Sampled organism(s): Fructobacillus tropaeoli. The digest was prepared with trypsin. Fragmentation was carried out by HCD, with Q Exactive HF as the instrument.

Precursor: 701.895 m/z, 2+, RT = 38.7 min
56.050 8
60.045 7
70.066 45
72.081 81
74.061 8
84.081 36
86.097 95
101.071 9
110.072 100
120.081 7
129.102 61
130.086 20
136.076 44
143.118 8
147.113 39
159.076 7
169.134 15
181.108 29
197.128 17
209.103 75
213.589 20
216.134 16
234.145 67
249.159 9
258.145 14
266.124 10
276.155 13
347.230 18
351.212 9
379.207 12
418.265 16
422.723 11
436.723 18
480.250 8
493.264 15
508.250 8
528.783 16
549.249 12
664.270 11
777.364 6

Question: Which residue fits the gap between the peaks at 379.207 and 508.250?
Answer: The interval measures 129.043 and matches glutamate (E), residue mass 129.043.

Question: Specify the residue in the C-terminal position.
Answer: The residue is lysine (K).

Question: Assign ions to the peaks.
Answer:
* 60.045 = imm S
* 84.081 = imm K-NH3
* 86.097 = imm L/I
* 110.072 = imm H
* 129.102 = y(1)-H2O
* 130.086 = y(1)-NH3
* 147.113 = y(1)
* 181.108 = a(2)
* 209.103 = b(2)
* 216.134 = y(2)-H2O
* 234.145 = y(2)
* 266.124 = b(3)
* 347.230 = y(3)
* 351.212 = a(4)
* 379.207 = b(4)
* 418.265 = y(4)
* 436.723 = b(9)²⁺
* 493.264 = b(10)²⁺
* 508.250 = b(5)
* 528.783 = b(11)²⁺

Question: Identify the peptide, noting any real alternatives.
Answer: HAGLEHGGILAISK
Confidence: almost certain, 99%
Close rivals: none

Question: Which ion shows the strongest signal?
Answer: The ion observed at m/z 110.072 is imm H. It represents the immonium ion of histidine.

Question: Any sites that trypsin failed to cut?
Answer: Zero.